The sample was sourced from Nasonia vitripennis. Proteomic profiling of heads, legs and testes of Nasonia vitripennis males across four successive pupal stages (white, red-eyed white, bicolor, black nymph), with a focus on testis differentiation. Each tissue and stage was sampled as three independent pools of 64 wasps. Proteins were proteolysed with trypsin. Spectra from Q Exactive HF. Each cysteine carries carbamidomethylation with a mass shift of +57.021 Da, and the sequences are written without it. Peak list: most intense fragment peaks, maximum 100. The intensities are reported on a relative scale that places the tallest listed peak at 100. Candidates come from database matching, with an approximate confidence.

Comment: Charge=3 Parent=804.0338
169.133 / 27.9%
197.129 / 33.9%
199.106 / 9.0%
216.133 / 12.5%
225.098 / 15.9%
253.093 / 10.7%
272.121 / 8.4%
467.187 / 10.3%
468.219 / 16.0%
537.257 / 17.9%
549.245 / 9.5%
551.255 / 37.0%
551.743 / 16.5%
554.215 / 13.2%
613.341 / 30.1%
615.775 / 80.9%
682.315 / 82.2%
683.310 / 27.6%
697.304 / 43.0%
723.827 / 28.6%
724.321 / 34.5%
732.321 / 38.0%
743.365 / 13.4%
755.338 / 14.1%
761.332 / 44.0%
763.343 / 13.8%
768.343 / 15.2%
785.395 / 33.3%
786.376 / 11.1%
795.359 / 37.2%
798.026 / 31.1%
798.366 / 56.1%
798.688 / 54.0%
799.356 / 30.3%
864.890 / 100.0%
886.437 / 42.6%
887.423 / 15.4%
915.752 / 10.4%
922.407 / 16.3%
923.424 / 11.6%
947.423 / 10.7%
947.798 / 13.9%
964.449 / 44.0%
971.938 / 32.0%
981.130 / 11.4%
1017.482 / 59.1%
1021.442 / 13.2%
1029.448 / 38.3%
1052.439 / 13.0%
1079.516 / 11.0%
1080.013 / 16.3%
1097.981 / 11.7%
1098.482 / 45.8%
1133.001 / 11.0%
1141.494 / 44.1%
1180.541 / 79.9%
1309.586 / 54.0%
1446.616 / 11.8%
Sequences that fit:
- KSHDVDGPQHEYMTGDRFYK (99%)
Mods: none
Molecular formula: C105H152N30O34S
Precursor error: -0.5 ppm
Share of listed intensity explained: 67%
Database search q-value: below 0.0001
Organism: Nasonia vitripennis
Measured neutral mass: 2409.080 Da
Fragment matches:
- 864.890: y14++
- 682.315: b6+
- 615.775: b11++
- 1180.541: y9+
- 1017.482: y8+
- 798.366: precursor-NH3+++
- 1309.586: y10+
- 1141.494: y19++
- 761.332: y19+++
- 964.449: b9+
- 697.304: b12++
- 886.437: y7+
- 1029.448: y17++
- 732.321: y18+++
- 551.255: b10++
- 785.395: y6+
- 971.938: y16++
- 798.026: precursor-H2O+++
- 613.341: y4+
- 723.827: y11++
- 922.407: y15++
- 468.219: b4+
- 225.098: internal SH
- 216.133: b2+
- 1097.981: y18++
- 947.423: b9-NH3+
- 253.093: internal HD
- 467.187: internal HDVD
- 199.106: b2-NH3+
- 272.121: internal VDG